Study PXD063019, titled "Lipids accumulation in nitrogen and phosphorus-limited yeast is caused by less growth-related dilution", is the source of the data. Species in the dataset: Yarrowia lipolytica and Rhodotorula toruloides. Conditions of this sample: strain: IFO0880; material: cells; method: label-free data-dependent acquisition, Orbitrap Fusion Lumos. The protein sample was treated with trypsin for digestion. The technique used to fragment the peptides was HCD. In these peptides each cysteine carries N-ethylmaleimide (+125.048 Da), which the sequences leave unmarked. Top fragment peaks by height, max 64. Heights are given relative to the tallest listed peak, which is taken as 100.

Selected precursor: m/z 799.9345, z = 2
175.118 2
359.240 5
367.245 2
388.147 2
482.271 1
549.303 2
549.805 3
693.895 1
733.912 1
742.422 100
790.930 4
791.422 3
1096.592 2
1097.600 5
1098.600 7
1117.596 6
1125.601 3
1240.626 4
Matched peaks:
175.118 → y1 +R
359.240 → y3 +AI
1117.596 → y10
693.895 → y12^2 +LR
742.422 → y13^2 +P
482.271 → b4
1125.601 → b10
1240.626 → b11 +D
733.912 → y13-17^2
1097.600 → a10
790.930 → precursor-18^2
791.422 → precursor-17^2
367.245 → int PLR
Shortlist:
#1 DPLRPTVQFADAIR	probable
Formula: C71H115N21O21; Bond coverage: 6 of 13